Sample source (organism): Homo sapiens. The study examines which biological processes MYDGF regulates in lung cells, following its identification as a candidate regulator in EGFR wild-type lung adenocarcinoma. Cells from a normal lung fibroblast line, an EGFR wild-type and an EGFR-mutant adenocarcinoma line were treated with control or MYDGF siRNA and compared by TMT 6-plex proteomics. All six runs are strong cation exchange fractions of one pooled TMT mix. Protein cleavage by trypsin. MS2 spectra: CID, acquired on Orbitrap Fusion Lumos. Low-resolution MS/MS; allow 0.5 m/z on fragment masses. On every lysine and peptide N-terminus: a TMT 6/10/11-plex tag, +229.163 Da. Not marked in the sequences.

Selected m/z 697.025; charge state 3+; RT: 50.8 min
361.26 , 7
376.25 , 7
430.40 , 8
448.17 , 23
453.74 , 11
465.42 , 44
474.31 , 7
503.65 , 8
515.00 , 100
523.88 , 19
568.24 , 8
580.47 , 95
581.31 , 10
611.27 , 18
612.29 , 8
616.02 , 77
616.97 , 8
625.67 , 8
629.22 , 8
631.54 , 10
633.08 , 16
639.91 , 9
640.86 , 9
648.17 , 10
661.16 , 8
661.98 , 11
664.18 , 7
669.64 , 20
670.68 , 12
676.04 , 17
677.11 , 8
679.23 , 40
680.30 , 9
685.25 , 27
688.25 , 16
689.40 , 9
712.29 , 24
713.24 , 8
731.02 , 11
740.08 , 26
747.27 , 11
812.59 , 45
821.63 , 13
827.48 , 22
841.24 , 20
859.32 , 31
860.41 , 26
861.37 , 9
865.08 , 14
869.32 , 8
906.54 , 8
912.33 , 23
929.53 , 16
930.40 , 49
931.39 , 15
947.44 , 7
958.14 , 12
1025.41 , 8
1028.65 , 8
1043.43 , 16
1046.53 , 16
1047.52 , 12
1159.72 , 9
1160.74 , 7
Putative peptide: FAADIISVLAM(ox)TM(diox)SGER - 90%
Modified residues: oxidation on M11 and dioxidation on M13
Theoretical neutral mass: 2088.0434 Da
Matched intensity: 65%
Bond coverage: 10 of 16
Fragment assignments: y3 = 361.26; y4 = 448.17; y8²⁺ = 465.42; b7²⁺ = 474.31; b8-H2O²⁺ = 515.00; b8²⁺ = 523.88; b9²⁺ = 580.47; y5 = 611.27; y5 isotope = 612.29; b10²⁺ = 616.02; y6 = 712.29; y6 isotope = 713.24; b12-H2O²⁺ = 731.02; b12²⁺ = 740.08; b5 = 747.27; b13-H2O²⁺ or y15-H2O²⁺ = 812.59; y15²⁺ or b13²⁺ = 821.63; y7 = 859.32; b14²⁺ = 865.08; y8-H2O = 912.33; b7-H2O = 929.53; y8 = 930.40; y8 isotope = 931.39; b7 = 947.44; b16²⁺ = 958.14; y9-H2O = 1025.41; y9 = 1043.43; b8 = 1046.53; b8 isotope = 1047.52; b9 = 1159.72; b9 isotope = 1160.74